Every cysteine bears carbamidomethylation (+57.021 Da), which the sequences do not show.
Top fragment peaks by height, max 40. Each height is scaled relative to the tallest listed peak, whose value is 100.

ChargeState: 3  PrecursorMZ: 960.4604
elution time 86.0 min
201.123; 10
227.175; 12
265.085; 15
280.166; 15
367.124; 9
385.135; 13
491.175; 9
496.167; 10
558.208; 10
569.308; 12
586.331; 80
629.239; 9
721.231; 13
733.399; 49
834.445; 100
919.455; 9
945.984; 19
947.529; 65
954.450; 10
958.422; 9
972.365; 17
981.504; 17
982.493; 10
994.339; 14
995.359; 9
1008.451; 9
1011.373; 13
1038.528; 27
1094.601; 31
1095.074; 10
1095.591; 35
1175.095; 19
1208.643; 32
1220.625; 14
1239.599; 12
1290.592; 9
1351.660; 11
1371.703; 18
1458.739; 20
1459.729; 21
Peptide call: unidentified

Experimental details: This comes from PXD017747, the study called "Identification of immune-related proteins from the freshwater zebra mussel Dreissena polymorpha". Derived from Dreissena polymorpha. Proteolytic enzyme: trypsin. What were the spectra measured on? Q Exactive HF.